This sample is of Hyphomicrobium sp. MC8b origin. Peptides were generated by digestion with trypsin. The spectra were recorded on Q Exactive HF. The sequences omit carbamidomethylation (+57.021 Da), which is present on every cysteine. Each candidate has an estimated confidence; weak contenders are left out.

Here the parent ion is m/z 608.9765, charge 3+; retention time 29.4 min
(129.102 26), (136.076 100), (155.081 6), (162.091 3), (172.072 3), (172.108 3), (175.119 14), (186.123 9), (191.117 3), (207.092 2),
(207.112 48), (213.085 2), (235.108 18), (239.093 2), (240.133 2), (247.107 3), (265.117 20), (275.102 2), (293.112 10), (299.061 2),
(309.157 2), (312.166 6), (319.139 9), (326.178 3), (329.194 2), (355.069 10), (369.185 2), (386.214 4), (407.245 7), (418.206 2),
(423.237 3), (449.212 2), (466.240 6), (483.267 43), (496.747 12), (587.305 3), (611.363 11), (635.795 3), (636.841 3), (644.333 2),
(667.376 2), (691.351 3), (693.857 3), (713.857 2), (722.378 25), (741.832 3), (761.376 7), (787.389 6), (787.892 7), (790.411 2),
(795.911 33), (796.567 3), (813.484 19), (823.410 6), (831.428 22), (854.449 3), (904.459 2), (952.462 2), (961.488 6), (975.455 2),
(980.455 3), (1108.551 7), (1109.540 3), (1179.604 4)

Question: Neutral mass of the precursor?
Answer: First m/z − 1.00728, then × 3: 1823.908 Da.

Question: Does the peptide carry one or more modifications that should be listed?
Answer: The answer is no.

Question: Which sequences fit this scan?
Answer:
* YAFGNVYRNEKPGPGR	99%

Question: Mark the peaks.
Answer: 175.119 -> y1 | 329.194 -> y3 | 386.214 -> y4 | 483.267 -> y5 | 611.363 -> y6 | 854.449 -> y8 | 587.305 -> y10(2+) | 636.841 -> y11(2+) | 722.378 -> y13(2+) | 795.911 -> y14(2+) | 831.428 -> y15(2+) | 235.108 -> b2 | 312.166 -> y3-17 | 369.185 -> y4-17 | 466.240 -> y5-17 | 713.857 -> y13-17(2+) | 207.112 -> a2 | 155.081 -> internal PG | 172.072 -> internal GN | 309.157 -> internal PGPG | 319.139 -> internal FGN | 418.206 -> internal FGNV | 136.076 -> immonium Y

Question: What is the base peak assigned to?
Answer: m/z 136.076: immonium Y, the immonium ion of tyrosine.

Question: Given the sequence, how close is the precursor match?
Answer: By calculation the m/z is 608.9762, which means an error of +0.5 ppm.

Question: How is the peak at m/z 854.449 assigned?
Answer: mz=854.449; ion=y8; description=the last 8 residues (NEKPGPGR), charge 1+